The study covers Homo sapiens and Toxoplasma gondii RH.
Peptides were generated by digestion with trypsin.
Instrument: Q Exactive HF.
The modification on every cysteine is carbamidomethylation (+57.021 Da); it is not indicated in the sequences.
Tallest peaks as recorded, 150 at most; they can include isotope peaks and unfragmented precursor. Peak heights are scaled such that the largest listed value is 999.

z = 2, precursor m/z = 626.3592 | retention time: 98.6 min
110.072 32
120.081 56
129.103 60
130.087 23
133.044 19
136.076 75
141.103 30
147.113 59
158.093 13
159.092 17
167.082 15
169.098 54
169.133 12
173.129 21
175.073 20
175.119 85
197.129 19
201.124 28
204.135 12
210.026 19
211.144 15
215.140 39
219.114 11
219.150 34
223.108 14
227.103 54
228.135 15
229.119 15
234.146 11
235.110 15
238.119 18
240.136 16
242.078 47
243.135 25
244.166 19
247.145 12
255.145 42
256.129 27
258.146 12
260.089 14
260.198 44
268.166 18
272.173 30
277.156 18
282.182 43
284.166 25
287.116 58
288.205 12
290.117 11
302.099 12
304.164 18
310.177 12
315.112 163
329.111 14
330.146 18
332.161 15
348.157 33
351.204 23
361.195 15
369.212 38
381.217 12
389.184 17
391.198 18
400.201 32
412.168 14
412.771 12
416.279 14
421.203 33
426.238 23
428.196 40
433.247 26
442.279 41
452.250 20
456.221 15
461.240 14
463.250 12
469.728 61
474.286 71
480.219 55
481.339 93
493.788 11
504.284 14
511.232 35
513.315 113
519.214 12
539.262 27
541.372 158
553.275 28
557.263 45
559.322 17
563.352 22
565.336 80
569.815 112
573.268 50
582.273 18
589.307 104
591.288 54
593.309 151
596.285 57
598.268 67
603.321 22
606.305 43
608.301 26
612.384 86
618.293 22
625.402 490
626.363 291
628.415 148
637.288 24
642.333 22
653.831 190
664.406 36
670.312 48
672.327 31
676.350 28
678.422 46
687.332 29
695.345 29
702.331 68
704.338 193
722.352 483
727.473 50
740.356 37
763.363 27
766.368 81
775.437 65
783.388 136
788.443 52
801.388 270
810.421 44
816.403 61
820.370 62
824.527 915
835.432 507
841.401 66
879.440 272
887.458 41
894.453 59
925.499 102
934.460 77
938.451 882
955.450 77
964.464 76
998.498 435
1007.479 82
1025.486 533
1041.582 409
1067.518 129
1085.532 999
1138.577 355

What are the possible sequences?
- IPGCPVSPALLK | 99%

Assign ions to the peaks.
147.113 (y1), 260.198 (y2), 541.372 (y5), 727.473 (y7), 824.527 (y8), 412.771 (y8^2), 1041.582 (y10), 569.815 (y11^2), 211.144 (b2), 268.166 (b3), 428.196 (b4), 879.440 (b9), 129.103 (y1-H2O), 130.087 (y1-NH3), 606.305 (b6-H2O), 400.201 (a4), 626.363 (precursor^2), 282.182 (int. PAL), 315.112 (int. PGC), 369.212 (int. SPAL), 381.217 (int. PVSP), 412.168 (int. PGCP), 452.250 (int. PVSPA), 511.232 (int. PGCPV), 565.336 (int. PVSPAL), 598.268 (int. PGCPVS), 133.044 (Imm-C(cam))
Probable co-eluting peptide: APSYLEISSMR, charge 2, m/z 627.32; its peaks: 169.098 (b2), 175.119 (y1), 256.129 (b3), 593.309 (y5), 722.352 (y6), 835.432 (y7), 998.498 (y8), 1085.532 (y9)